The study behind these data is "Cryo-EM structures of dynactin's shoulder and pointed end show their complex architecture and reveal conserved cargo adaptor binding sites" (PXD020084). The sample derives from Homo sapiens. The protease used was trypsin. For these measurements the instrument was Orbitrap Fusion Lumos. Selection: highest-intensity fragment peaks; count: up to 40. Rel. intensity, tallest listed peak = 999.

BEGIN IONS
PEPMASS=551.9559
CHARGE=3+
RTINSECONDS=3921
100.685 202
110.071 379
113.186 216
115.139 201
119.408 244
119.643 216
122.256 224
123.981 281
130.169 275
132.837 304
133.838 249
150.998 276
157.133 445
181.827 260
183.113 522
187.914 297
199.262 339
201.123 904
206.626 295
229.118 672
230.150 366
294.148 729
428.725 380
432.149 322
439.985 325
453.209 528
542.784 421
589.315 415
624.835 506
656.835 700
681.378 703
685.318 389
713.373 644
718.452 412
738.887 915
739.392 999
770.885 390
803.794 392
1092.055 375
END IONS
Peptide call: LDLAGRELTDYLM[Oxidation]K
Estimated probability: 0.90
Precursor error: +0.9 ppm
Share of listed intensity explained: 50%
Bond coverage: 6 of 13
Neutral mass: 1652.846 Da
Order not fixed by the main ion series: A4-T9, Y11-L12, M13-K14
Peak assignments: 294.15 y2; 685.32 y5; 656.84 y11++; 713.37 y12++; 770.89 y13++; 229.12 b2; 542.78 b10++; 230.15 y2-CH4SO; 624.84 y11-CH4SO++; 681.38 y12-CH4SO++; 738.89 y13-CH4SO++; 201.12 a2; 739.39 y13-CH4SO++ iso1